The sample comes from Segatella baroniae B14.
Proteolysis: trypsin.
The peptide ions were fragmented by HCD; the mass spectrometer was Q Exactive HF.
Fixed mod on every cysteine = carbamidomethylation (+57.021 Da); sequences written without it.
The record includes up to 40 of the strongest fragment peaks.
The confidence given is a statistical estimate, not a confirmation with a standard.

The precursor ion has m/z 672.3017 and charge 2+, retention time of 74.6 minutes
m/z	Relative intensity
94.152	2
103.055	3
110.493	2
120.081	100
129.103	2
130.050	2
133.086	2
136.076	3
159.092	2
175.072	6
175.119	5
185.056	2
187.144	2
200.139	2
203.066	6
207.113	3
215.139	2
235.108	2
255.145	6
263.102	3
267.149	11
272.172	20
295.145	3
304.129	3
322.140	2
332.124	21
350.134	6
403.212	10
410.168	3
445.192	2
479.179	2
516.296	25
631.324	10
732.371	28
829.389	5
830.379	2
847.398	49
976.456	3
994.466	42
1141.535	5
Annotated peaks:
175.119,y1 +R
272.172,y2 +P
403.212,y3 +M
516.296,y4 +L
631.324,y5 +D
732.371,y6 +T
847.398,y7 +D
994.466,y8 +F
1141.535,y9 +F
203.066,b2 +DS
350.134,b3 +F
255.145,y2-NH3
829.389,y7-H2O
830.379,y7-NH3
976.456,y8-H2O
185.056,b2-H2O
332.124,b3-H2O
175.072,a2
322.140,a3
207.113,SF-CO internal
235.108,SF internal
263.102,FD internal
267.149,FF-CO internal
295.145,FF internal
410.168,FFD internal
445.192,DTDL internal
479.179,FDTD internal
120.081,imm(F)
Assignment: DSFFDTDLMPR [99%]
Modified residues: none
Formula: C59H86N14O20S
Taxon: Segatella baroniae
Observed mass: 1342.589 Da